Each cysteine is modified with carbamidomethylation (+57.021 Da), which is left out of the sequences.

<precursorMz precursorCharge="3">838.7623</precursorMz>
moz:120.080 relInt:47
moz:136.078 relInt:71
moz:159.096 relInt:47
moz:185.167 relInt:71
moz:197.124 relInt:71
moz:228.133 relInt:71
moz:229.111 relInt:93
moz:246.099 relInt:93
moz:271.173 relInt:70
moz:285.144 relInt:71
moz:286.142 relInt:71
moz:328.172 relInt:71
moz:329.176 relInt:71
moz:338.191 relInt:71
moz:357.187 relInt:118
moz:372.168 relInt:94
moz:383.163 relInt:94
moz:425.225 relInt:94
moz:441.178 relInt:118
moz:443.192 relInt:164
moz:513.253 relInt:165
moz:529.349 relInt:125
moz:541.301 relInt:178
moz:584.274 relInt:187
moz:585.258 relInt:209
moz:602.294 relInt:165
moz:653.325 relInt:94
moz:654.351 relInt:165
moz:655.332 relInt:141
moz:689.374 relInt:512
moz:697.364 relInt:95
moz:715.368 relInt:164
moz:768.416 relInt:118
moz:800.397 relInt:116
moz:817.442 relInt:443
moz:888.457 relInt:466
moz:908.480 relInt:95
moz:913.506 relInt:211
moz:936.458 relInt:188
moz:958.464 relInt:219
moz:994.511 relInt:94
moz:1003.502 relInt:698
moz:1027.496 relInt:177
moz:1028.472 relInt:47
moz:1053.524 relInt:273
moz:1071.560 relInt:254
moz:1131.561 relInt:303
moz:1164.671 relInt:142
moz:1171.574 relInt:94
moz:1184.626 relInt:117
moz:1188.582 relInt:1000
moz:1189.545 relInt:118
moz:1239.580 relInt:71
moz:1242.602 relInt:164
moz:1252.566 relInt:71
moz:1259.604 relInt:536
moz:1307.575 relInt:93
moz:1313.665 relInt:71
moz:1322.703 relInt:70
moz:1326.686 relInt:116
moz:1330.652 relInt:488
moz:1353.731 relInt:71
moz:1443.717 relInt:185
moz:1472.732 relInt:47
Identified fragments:
1188.582 y10
1003.502 y8
1259.604 y11
689.374 y5
1330.652 y12
888.457 y7
817.442 y6
1131.561 y9
1053.524 b11-H2O
1071.560 b11
958.464 b10
1443.717 y13
513.253 b5-H2O
602.294 b6
715.368 b7
1242.602 y11-NH3
529.349 y4
768.416 b8-H2O
1184.626 b12
800.397 y6-NH3
1326.686 b14
697.364 b7-H2O
1171.574 y10-NH3
228.133 int(NL)
271.173 y2-NH3
Top candidate: ATMNLALAGDILAAGQDAQCQLLR
Chance of being right: 99%
Close rivals: -
Mods: only the fixed ones | Chemical formula: C105H180N32O35S2 | Precursor error: -3.2 ppm | Backbone bonds with an ion: 13 of 23 | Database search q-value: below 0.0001 | Observed mass: 2513.265 Da | Order taken from the database: A1-A6, A8-D10, Q21-R24

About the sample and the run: The proteins had been digested by trypsin.